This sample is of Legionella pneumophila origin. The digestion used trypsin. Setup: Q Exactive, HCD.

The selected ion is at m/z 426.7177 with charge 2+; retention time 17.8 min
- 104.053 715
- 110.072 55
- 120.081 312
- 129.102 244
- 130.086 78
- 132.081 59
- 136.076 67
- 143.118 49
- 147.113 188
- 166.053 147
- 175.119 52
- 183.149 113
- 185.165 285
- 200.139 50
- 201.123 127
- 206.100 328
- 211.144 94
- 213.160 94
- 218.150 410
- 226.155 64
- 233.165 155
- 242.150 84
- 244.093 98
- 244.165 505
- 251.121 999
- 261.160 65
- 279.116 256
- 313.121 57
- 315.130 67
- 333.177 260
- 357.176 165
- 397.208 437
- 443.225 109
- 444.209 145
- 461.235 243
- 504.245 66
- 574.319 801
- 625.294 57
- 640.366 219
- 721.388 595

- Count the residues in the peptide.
  7 residues long.

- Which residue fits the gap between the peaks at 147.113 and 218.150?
  The separation is 71.037, consistent with alanine (A) at residue mass 71.037.

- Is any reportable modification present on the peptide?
  No, none.

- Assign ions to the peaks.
  147.113 is y1 | 218.150 is y2 | 333.177 is y3 | 461.235 is y4 | 574.319 is y5 | 721.388 is y6 | 279.116 is b2 | 129.102 is y1-H2O | 130.086 is y1-NH3 | 200.139 is y2-H2O | 201.123 is y2-NH3 | 443.225 is y4-H2O | 444.209 is y4-NH3 | 251.121 is a2 | 233.165 is internal FI-CO | 242.150 is internal IQ | 244.093 is internal QD | 261.160 is internal FI | 315.130 is internal QDA | 357.176 is internal IQD | 504.245 is internal FIQD | 104.053 is immonium M | 120.081 is immonium F

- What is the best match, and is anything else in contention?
  MFIQDAK
Reliability: very high

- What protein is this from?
  L,D-transpeptidase (JBJ86_00690, A0AAN5SZD8), residues 201 to 207 (not unique: other genes encoding it, 3).

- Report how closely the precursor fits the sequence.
  The error is -0.3 ppm relative to the theoretical m/z of 426.7178.